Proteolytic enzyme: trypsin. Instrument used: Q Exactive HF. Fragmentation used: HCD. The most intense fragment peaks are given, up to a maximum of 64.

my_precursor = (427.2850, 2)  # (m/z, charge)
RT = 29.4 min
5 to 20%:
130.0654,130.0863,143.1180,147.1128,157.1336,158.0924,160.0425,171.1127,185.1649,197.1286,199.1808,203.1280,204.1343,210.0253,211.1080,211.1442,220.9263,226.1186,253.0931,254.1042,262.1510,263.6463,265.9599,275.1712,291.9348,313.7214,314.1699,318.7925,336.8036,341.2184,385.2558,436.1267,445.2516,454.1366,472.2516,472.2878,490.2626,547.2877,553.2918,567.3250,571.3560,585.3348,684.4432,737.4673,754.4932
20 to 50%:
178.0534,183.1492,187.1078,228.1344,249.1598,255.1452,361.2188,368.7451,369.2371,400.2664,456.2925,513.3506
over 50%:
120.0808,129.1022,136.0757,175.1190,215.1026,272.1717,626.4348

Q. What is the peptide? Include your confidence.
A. VQLLKPR [0.99]

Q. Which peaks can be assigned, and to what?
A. 158.0924 = y(1)-NH3 | 175.1190 = y(1) | 211.1080 = b(2)-NH3 | 228.1344 = b(2) | 255.1452 = y(2)-NH3 | 272.1717 = y(2) | 313.7214 = y(5) 2+ | 341.2184 = b(3) | 369.2371 = y(6)-NH3 2+ | 400.2664 = y(3) | 513.3506 = y(4) | 626.4348 = y(5) | 737.4673 = y(6)-NH3 | 754.4932 = y(6)

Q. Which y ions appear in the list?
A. y1, y2, y3, y4, y5 and y6.

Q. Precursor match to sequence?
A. The theoretical value, m/z 427.2845, yields a relative error of +1.1 ppm.